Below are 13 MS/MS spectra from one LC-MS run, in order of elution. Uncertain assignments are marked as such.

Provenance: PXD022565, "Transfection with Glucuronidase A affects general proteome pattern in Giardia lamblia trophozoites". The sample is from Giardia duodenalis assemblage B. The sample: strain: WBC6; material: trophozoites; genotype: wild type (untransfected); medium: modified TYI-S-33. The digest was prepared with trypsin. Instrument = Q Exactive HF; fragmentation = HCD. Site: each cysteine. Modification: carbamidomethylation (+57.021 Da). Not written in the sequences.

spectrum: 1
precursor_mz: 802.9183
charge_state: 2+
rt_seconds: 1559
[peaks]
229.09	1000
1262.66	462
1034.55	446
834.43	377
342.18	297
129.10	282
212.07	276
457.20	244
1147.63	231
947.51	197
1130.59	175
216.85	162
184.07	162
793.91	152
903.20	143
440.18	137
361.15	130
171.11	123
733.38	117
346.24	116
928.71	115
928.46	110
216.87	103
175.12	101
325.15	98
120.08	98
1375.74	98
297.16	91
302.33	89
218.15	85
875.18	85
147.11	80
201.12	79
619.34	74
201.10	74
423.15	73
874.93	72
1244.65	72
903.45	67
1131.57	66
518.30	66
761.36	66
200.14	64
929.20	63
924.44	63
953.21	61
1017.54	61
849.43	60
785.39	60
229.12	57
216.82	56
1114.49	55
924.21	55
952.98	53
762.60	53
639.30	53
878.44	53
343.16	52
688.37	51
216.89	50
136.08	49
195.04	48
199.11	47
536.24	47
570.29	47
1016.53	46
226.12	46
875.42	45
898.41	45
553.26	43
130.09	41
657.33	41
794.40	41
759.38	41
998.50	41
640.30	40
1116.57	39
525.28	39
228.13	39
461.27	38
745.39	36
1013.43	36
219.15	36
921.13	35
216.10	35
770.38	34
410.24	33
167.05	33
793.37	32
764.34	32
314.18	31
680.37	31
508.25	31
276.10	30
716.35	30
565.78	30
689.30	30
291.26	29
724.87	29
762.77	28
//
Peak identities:
129.10: y1-H2O
130.09: y1-NH3
147.11: y1
200.14: y2-H2O
201.10: a2
201.12: y2-NH3
212.07: b2-NH3
216.10: internal TN
218.15: y2
228.13: internal NI
229.09: b2
229.12: internal ID
314.18: a3
325.15: b3-NH3
342.18: b3
343.16: internal NID
346.24: y3
440.18: b4-NH3
457.20: b4
461.27: y4
518.30: y5
553.26: b5-NH3
570.29: b5
619.34: y6
639.30: b6-H2O
640.30: b6-NH3
657.33: b6
688.37: y13++
716.35: y7-NH3
733.38: y7
745.39: y14++
793.91: p-NH3++
834.43: y8
947.51: y9
1016.53: y10-H2O
1017.54: y10-H2O isotope
1034.55: y10
1147.63: y11
1244.65: y12-H2O
1262.66: y12
1375.74: y13
Best candidate: NNIDLSITNTGDKAK selected as M+1, 99%
Formula: C66H114N20O26
Monoisotopic mass: 1602.8213 Da
Measured neutral mass: 1603.822 Da (M+1 peak)
Residues whose order the peaks leave open: none

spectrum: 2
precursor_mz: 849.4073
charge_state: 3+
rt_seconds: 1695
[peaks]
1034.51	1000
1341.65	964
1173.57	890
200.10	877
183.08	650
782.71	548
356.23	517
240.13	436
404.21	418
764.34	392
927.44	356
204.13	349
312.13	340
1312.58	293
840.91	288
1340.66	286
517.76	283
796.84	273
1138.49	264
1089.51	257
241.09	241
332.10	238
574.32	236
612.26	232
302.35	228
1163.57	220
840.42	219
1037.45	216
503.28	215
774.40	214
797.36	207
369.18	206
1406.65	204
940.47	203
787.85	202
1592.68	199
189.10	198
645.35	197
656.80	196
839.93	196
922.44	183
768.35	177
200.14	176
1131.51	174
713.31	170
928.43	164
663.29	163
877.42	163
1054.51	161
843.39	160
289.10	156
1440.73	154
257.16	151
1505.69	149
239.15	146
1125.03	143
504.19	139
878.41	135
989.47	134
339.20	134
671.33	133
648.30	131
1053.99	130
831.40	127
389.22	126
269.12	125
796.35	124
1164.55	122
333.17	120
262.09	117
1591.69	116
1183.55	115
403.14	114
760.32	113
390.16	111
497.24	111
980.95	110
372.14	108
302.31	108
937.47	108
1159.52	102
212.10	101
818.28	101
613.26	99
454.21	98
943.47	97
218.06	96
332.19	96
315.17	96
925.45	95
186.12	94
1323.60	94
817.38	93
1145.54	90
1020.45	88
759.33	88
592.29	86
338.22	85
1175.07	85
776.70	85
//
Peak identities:
183.08: b2-NH3
186.12: y2-H2O
200.10: b2
204.13: y2
240.13: internal PAA
315.17: y3-H2O
333.17: y3
369.18: internal PAAE
390.16: internal EPY
404.21: y4
497.24: internal PAAEQ
503.28: y5
517.76: y10++
574.32: y6
612.26: internal PAAEQD
645.35: y7
774.40: y8
782.71: y22+++
796.35: b15-NH3++
843.39: p-NH3+++
877.42: b16-H2O++
925.45: y17++
937.47: y9
980.95: y18-NH3++
989.47: y18++
1034.51: y10
1053.99: y19++
1089.51: y20++
1125.03: y21++
1145.54: y11-H2O
1163.57: y11
1164.55: y22-H2O++
1173.57: y22++
1406.65: y13
1505.69: y14
1591.69: b15-NH3
1592.68: b15-NH3 isotope
Best candidate: AQPAAEQDTKVNEEPYEAAVAEGK selected as M+1, 99%
Formula: C108H169N29O42
Monoisotopic mass: 2544.1980 Da
Measured neutral mass: 2545.200 Da (M+1 peak)
Residues whose order the peaks leave open: A1-Q2, D8-K10, N12-E13, G23-K24

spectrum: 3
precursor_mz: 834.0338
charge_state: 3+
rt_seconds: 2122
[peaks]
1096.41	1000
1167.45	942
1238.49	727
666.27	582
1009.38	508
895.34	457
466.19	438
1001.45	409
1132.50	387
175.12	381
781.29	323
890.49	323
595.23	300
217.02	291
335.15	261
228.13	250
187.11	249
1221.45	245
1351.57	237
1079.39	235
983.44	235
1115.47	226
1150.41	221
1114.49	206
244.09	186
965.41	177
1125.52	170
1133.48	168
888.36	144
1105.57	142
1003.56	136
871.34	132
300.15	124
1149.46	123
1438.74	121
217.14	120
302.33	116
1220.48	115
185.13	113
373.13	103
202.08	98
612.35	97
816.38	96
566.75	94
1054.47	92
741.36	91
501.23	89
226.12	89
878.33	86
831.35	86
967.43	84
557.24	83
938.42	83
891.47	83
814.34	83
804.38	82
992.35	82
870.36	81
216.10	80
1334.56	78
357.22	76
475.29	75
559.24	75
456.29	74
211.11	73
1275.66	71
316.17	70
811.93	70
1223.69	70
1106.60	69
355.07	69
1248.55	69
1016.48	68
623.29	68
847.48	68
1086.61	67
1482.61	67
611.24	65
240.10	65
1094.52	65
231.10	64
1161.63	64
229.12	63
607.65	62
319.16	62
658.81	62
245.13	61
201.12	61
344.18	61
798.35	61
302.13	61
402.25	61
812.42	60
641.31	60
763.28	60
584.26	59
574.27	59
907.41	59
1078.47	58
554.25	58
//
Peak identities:
175.12: y1
185.13: internal IA
187.11: b2
202.08: internal SN
216.10: internal NT
244.09: internal DQ
302.13: b3
335.15: y2
373.13: internal DQE
466.19: y3
559.24: b5
595.23: y4
611.24: y11-NH3++
666.27: y5
781.29: y6
831.35: b8
870.36: b9-H2O
871.34: b9-NH3
888.36: b9
895.34: y7
983.44: b10-H2O
1001.45: b10
1009.38: y8
1079.39: y9-NH3
1096.41: y9
1167.45: y10
1220.48: y11-H2O
1238.49: y11
1351.57: y12
Best candidate: SVDQEGNTGLM[+15.9949]IAASNNDAEMCR selected as M+1, 90%
Formula: C96H159N31O41S3
Monoisotopic mass: 2498.0472 Da
Measured neutral mass: 2499.080 Da (M+1 peak)
Residues whose order the peaks leave open: S1-V2, Q4-E5, G6-T8

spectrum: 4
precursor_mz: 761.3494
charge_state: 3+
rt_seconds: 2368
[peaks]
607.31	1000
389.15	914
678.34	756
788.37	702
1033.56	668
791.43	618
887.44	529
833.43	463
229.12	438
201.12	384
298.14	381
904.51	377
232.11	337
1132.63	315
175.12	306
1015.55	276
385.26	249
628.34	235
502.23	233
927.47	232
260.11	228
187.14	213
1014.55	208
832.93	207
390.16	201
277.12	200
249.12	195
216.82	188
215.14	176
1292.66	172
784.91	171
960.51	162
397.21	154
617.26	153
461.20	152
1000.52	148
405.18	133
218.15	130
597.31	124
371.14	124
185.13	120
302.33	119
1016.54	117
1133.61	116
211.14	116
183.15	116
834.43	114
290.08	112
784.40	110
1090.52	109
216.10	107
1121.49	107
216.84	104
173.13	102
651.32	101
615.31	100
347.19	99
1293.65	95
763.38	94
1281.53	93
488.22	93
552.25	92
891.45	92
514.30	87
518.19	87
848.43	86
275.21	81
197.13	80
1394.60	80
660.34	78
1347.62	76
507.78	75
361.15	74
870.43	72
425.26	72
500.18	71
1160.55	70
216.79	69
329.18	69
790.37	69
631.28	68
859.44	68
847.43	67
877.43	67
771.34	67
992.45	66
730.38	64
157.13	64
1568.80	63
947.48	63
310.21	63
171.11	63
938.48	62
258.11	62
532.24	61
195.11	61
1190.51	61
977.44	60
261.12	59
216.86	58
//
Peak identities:
175.12: y1
385.26: y3
488.22: b8-NH3++
514.30: y4
552.25: b9-H2O++
628.34: y5
763.38: b6
771.34: y6-NH3
788.37: y6
877.43: b7
887.44: y7
992.45: b8
1000.52: y8
1121.49: b9
1160.55: y9
1281.53: b10
1394.60: b11
Best candidate: KMFDQLNDECLVCNEPIR selected as M+1, 99%
Formula: C95H153N27O32S3
Monoisotopic mass: 2280.0337 Da
Measured neutral mass: 2281.026 Da (M+1 peak)
Residues whose order the peaks leave open: K1-L6, P16-I17

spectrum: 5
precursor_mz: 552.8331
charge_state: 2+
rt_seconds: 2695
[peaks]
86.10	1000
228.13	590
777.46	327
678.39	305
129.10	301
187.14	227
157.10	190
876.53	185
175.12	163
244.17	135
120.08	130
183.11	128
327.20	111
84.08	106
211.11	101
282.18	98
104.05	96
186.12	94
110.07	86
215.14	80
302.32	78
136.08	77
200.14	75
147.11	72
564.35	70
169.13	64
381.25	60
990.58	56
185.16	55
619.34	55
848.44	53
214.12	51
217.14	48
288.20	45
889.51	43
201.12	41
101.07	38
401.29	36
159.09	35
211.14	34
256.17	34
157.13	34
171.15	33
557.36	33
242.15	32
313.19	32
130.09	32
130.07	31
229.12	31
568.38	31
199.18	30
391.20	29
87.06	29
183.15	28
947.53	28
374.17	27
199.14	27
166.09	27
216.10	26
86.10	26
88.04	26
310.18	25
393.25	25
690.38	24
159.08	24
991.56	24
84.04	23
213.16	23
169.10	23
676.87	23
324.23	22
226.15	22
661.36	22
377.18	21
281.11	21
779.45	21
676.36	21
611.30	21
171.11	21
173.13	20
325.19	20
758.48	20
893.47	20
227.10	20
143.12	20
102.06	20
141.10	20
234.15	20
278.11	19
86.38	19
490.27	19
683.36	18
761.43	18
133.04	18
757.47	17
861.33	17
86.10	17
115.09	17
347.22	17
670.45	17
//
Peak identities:
86.10: L/I immonium
87.06: N immonium
136.08: Y immonium
171.15: internal VV-CO
175.12: y1
186.12: internal NV-CO
199.14: internal VV
200.14: a2
211.11: b2-NH3
214.12: internal NV
228.13: b2
278.11: internal NY
288.20: y2
310.18: b3-NH3
313.19: internal NVV
327.20: b3
377.18: internal VNY
391.20: internal NYL
401.29: y3
490.27: internal VNYL
564.35: y4
661.36: y5-NH3
678.39: y5
777.46: y6
876.53: y7
990.58: y8
Best candidate: LNVVNYLIR selected as M+1, 99%
Formula: C51H86N14O13
Monoisotopic mass: 1102.6499 Da
Measured neutral mass: 1103.652 Da (M+1 peak)
Residues whose order the peaks leave open: none

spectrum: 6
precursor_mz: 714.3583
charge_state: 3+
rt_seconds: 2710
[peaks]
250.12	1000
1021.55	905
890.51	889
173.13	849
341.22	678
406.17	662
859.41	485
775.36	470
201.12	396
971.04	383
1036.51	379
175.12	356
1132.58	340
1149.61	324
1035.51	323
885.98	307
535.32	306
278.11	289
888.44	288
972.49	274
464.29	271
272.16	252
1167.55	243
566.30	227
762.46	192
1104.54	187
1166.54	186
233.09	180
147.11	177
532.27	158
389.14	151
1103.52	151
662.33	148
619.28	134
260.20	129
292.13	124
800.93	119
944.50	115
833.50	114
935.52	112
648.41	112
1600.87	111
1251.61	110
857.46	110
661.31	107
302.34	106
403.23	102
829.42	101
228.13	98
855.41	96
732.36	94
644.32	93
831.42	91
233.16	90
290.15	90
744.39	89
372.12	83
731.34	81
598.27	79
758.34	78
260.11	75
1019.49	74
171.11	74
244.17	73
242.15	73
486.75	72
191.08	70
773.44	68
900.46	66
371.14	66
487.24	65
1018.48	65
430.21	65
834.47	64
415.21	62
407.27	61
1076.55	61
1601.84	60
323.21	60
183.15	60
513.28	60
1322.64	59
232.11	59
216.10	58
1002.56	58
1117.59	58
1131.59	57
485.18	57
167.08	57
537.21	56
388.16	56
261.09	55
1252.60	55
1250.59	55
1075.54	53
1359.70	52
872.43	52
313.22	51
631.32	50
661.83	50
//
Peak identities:
175.12: y1
290.15: y2
403.23: y3
430.21: b7++
486.75: b8++
513.28: b4
532.27: y4
631.32: y10-H2O++
644.32: b5
661.31: y5
731.34: b6
758.34: y6-NH3
775.36: y6
859.41: b7
888.44: y7
944.50: a8
972.49: b8
1018.48: y8-NH3
1019.49: y8-NH3 isotope
1035.51: y8
1036.51: y8 isotope
1075.54: a9
1076.55: a9 isotope
1103.52: b9
1166.54: y9
1167.55: y9 isotope
1250.59: b10
Best candidate: IRENMSQIMFLNEELDR selected as M+3, 90%
Formula: C90H148N26O30S2
Monoisotopic mass: 2137.0296 Da
Measured neutral mass: 2140.053 Da (M+3 peak)
Residues whose order the peaks leave open: I1-N4

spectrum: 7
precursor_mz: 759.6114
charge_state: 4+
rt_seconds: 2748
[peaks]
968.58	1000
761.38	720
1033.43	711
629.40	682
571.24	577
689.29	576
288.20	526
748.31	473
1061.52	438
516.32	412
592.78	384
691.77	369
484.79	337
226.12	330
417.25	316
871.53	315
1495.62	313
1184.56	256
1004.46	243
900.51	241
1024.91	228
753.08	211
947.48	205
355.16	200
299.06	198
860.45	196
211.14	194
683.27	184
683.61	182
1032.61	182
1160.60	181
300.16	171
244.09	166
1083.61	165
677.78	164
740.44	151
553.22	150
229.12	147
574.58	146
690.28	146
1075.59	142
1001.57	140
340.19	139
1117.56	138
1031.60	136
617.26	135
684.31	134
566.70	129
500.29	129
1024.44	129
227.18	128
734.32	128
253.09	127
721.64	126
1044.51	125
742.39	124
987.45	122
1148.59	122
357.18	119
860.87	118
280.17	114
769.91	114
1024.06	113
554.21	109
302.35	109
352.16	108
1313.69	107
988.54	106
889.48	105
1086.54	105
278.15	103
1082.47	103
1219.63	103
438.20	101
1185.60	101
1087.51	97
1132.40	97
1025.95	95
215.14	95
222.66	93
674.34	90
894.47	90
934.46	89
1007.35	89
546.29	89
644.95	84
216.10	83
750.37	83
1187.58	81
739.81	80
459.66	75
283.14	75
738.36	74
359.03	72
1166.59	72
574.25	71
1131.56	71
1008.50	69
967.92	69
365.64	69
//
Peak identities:
211.14: internal LP
226.12: internal PQ
229.12: internal DL
288.20: y2
340.19: internal PIE
355.16: internal PQE
417.25: y3
459.66: b7++
484.79: y8++
516.32: y4
566.70: b9++
571.24: internal PQETD
574.25: b14+++
574.58: b14+++ isotope
617.26: b15+++
629.40: y5
683.27: b11-NH3++
689.29: b17+++
691.77: b11++
721.64: b18+++
739.81: b12-NH3++
740.44: y6-H2O
748.31: b12++
769.91: y13++
860.87: b14++
871.53: y7
968.58: y8
1024.44: b17-H2O++
1024.91: b17-NH3++
1033.43: b17++
1083.61: y9
1132.40: b9
1313.69: y11
1495.62: b12
Best candidate: CKDCGHCVDLHLPQETDPIELVELR selected as M+2, 99%
Formula: C127H205N37O43S3
Monoisotopic mass: 3032.4154 Da
Measured neutral mass: 3034.416 Da (M+2 peak)
Residues whose order the peaks leave open: C1-C7, V8-D9, L10-H11, P13-Q14, I19-E20, L24-R25

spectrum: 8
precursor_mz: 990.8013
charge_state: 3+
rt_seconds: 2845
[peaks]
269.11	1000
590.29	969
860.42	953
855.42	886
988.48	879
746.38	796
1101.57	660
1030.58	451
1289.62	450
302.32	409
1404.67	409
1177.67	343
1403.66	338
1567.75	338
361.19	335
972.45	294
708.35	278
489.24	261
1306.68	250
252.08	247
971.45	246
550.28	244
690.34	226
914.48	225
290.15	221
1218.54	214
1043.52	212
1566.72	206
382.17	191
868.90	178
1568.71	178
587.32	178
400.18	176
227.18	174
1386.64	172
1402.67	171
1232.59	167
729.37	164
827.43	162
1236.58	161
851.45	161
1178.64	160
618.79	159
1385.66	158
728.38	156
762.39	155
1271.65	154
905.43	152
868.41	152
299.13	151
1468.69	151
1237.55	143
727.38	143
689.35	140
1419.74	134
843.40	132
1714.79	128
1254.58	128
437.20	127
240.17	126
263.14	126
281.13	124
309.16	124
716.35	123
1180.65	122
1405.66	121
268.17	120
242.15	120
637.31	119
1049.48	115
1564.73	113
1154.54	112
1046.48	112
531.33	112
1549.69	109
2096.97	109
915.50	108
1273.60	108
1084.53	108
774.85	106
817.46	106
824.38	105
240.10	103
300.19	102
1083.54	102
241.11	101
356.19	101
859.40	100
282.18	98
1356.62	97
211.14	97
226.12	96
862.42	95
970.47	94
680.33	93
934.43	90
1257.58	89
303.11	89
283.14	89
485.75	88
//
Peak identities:
241.11: a2
242.15: internal LQ
269.11: b2
281.13: internal PSN-H2O
290.15: y2
299.13: internal PSN
303.11: internal NGM
356.19: internal LQN
361.19: y3
400.18: internal PSNT
437.20: b4
485.75: y9-H2O++
489.24: y4
550.28: b5
587.32: internal PALSAF
590.29: y5
618.79: b12-H2O++
637.31: b6
689.35: y6
690.34: b7-H2O
708.35: b7
728.38: y7-H2O
746.38: y7
774.85: y14-H2O++
827.43: a8
843.40: y8-NH3
855.42: b8
859.40: b16-H2O++
860.42: y8
868.41: b16++
970.47: y9-H2O
971.45: y9-NH3
972.45: y9-NH3 isotope
988.48: y9
1083.54: y10-H2O
1084.53: y10-NH3
1101.57: y10
1232.59: y11
1236.58: b12-H2O
1237.55: b12-NH3
1254.58: b12
1257.58: y23-NH3++
1289.62: y12
1385.66: y13-H2O
1386.64: y13-NH3
1403.66: y13
1404.67: y13 isotope
1549.69: y14-NH3
1564.73: b14
1566.72: y14
Best candidate: MHPALSAFPSNTFYNGMLQNGVTQADR selected as M+3, 75%; alternatively MHPALSAFPSNTFYN[+0.9840]GMLQNGVTQADR selected as M+2, 25%
A deamidated peptide is hard to tell from a heavier isotope of the unmodified one.
Measured neutral mass: 2969.382 Da (M+3 peak)

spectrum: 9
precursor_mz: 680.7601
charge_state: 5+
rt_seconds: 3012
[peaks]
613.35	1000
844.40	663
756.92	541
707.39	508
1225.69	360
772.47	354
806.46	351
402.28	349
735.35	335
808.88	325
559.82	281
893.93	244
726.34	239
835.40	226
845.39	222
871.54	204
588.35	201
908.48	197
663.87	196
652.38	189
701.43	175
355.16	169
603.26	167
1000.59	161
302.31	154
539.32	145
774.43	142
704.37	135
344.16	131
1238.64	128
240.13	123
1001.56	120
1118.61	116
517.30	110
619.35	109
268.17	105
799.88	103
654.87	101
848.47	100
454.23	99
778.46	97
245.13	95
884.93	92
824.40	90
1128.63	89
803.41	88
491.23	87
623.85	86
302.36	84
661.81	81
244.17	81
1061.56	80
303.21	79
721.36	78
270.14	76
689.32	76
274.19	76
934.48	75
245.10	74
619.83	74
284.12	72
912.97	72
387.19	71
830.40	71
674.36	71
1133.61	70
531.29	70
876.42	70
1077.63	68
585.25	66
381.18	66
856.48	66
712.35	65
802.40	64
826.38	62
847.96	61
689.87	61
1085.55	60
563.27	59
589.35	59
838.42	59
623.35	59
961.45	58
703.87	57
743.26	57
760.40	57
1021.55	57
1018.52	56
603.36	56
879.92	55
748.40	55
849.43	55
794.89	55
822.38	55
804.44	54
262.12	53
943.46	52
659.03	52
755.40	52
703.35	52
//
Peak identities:
240.13: b2-H2O
303.21: y2
355.16: internal PQE
387.19: b3
402.28: y3
454.23: internal PQEV
517.30: y4
563.27: b15+++
585.25: b5-H2O
588.35: y5
603.26: b5
613.35: y11++
654.87: y12-H2O++
661.81: b12++
663.87: y12++
701.43: y6
707.39: y13++
726.34: b13-H2O++
735.35: b13++
748.40: y14-NH3++
756.92: y14++
772.47: y7
799.88: b14-H2O++
806.46: y15++
808.88: b14++
835.40: b15-H2O++
844.40: b15++
871.54: y8
884.93: b16-H2O++
893.93: b16++
1000.59: y9
1128.63: y10
1225.69: y11
Best candidate: EKETDPSVHTPTFFAVVVSTPQEVALADVRK selected as M+2, 99%
Formula: C152H241N39O49
Monoisotopic mass: 3396.7565 Da
Measured neutral mass: 3398.764 Da (M+2 peak)
Residues whose order the peaks leave open: E1-E3, T4-D5, P6-T12, R30-K31

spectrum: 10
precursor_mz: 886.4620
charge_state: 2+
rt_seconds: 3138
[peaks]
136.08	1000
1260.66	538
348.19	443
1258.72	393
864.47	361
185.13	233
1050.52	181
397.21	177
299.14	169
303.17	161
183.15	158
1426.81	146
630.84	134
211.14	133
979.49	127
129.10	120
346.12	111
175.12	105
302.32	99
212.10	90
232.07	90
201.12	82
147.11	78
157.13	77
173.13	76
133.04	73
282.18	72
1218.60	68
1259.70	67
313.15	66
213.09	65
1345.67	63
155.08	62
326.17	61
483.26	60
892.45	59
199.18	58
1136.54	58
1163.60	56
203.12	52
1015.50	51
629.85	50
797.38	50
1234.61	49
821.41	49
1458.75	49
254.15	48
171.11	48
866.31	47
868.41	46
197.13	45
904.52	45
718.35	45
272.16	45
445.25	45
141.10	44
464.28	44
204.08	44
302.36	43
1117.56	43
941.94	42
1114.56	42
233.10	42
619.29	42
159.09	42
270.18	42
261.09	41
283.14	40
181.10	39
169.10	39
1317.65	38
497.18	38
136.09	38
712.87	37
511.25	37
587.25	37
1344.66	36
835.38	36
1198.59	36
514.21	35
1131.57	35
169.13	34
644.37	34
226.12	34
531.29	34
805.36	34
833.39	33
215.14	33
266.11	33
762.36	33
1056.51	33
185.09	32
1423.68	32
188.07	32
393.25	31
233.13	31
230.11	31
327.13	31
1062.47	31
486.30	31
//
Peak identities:
129.10: y1-H2O
136.08: Y immonium
147.11: y1
157.13: a2
185.13: b2
282.18: internal PLA
348.19: b3
393.25: y3
397.21: internal PLAD
445.25: internal YPLA
464.28: y4
483.26: a4
511.25: b4
619.29: internal PTMAAF
630.84: y12++
864.47: y8
979.49: y9
1050.52: y10
1163.60: y11
1218.60: b11-H2O
1260.66: y12
Best candidate: LAYYPLADPTMAAFVK selected as M+1, 99%
Formula: C85H127N17O22S
Monoisotopic mass: 1769.9062 Da
Measured neutral mass: 1770.909 Da (M+1 peak)
Residues whose order the peaks leave open: L1-A2, P9-A12, F14-V15

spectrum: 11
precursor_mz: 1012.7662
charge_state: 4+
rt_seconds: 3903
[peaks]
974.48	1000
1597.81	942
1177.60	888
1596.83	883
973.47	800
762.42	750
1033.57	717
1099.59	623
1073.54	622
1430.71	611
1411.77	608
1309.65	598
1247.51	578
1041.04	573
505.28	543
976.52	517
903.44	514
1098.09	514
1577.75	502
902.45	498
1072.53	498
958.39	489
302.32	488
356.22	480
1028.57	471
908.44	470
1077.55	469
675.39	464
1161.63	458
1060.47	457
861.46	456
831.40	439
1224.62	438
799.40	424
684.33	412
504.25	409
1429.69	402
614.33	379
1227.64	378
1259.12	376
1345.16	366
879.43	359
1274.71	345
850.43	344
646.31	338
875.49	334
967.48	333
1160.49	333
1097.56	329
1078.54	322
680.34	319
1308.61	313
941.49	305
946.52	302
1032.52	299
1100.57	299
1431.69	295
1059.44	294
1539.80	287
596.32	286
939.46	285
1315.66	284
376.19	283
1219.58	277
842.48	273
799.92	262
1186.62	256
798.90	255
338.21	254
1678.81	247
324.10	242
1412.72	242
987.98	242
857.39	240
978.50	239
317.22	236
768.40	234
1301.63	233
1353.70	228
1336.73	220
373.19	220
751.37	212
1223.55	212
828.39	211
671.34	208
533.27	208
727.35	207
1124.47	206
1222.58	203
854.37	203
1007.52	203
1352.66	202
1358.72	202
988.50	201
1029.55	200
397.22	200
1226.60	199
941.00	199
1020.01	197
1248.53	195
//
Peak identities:
317.22: y3
376.19: b3
397.22: internal PLW
504.25: b4
505.28: y5
614.33: b10++
671.34: b11-NH3++
675.39: y7
727.35: internal PLWAQM
762.42: y8
842.48: b7
875.49: y9
941.00: y18++
941.49: y18++ isotope
976.52: y19++
1028.57: b8
1032.52: y20-NH3++
1033.57: y11
1041.04: y20++
1097.56: y21++
1099.59: b9
1161.63: y12
1177.60: y22++
1224.62: y33+++
1227.64: b10
1259.12: y23++
1274.71: y13
1309.65: y24++
1345.16: y25++
1358.72: b11
1411.77: y14
1412.72: b12-NH3
1539.80: y15
1577.75: b27-H2O++
Best candidate: FLDQKPLWAQMATYCIEANNIQHLQSALSGLGMVAK selected as M+1, 99%
Formula: C180H284N48O52S3
Monoisotopic mass: 4046.0216 Da
Measured neutral mass: 4047.036 Da (M+1 peak)
Residues whose order the peaks leave open: F1-D3, K5-L7, N19-I21, S26-A27, G30-L31, G32-M33, V34-K36

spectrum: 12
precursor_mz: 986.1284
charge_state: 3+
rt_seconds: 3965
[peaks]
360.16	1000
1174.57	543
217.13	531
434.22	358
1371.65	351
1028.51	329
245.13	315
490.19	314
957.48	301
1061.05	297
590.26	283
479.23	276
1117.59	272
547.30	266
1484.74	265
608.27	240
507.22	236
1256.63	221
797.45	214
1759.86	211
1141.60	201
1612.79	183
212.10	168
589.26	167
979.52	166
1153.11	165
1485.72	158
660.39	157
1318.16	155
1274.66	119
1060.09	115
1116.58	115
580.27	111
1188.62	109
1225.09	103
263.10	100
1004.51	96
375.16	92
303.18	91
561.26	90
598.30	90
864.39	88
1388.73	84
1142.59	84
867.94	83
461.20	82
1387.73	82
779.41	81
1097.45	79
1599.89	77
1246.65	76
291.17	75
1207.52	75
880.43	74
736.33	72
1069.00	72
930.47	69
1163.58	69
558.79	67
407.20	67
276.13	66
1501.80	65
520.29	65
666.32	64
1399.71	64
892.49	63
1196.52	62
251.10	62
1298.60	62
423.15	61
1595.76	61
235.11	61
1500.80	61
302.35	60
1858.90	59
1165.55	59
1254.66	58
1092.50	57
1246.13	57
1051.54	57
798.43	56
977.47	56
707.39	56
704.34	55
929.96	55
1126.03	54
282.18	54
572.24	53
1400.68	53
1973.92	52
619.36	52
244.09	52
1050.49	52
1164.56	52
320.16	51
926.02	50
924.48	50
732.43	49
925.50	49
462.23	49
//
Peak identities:
212.10: internal PN
217.13: a2
235.11: internal FD-CO
245.13: b2
263.10: internal FD
276.13: internal FQ
303.18: y2
360.16: b3
375.16: internal PNY
434.22: y3
461.20: internal DFTP
479.23: a4
490.19: internal PNYD
507.22: b4
547.30: y4
580.27: a5
589.26: internal PNYDV
590.26: b5-H2O
608.27: b5
660.39: y5
736.33: internal PNYDVF
797.45: y6
880.43: y14++
929.96: y15++
930.47: y15++ isotope
957.48: y7
1028.51: y8
1069.00: y17++
1097.45: b9
1126.03: y18++
1141.60: y9
1165.55: y19-H2O++
1174.57: y19++
1196.52: b10
1225.09: y20++
1256.63: y10
1371.65: y11
1484.74: y12
1595.76: y13-NH3
1612.79: y13
1759.86: y14
Best candidate: PFDFTPNYDVFQLDDLACHLIMQR selected as M+1, 99%
Formula: C134H195N33O39S2
Monoisotopic mass: 2954.3731 Da
Measured neutral mass: 2955.363 Da (M+1 peak)
Residues whose order the peaks leave open: P1-F2, Y8-D9, Q23-R24

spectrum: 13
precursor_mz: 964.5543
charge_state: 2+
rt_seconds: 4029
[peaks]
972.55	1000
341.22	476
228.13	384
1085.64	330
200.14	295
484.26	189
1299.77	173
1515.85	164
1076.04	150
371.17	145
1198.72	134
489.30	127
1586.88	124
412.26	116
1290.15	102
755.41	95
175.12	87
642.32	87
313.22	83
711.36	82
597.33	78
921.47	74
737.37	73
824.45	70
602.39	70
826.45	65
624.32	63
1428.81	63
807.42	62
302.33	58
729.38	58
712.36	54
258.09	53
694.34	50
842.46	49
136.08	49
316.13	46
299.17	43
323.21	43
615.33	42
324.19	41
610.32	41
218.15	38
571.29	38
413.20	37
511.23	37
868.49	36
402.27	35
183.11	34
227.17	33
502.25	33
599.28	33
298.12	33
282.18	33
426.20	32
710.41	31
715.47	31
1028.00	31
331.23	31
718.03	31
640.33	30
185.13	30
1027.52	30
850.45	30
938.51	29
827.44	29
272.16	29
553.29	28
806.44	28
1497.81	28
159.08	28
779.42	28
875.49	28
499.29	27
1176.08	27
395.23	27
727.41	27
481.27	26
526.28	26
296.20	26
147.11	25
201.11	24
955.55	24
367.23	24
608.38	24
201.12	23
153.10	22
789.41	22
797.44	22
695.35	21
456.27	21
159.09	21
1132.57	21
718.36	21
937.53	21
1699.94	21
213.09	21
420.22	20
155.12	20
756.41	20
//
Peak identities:
147.11: y1
159.08: internal AS
185.13: internal LA
200.14: a2
201.12: y2-NH3
218.15: y2
227.17: internal LL
228.13: b2
258.09: internal PC
272.16: internal LAS
313.22: a3
323.21: b3-H2O
324.19: b3-NH3
331.23: y3
341.22: b3
371.17: internal LPC
395.23: b4-NH3
402.27: y4
412.26: b4
481.27: b5-H2O
484.26: internal LLPC
489.30: y5
499.29: b5
602.39: y6
610.32: b6-H2O
642.32: internal PCIISA
711.36: b7-H2O
715.47: y7
729.38: b7
824.45: b8-H2O
842.46: b8
937.53: b9-H2O
955.55: b9
972.55: y9
1085.64: y10
1198.72: y11
1299.77: y12
1428.81: y13
1515.85: y14
1586.88: y15
Best candidate: NLLASETLLPCIISALAK selected as M+1, 99%
Formula: C86H151N21O26S
Monoisotopic mass: 1926.0860 Da
Measured neutral mass: 1927.094 Da (M+1 peak)
Residues whose order the peaks leave open: N1-L2, P10-C11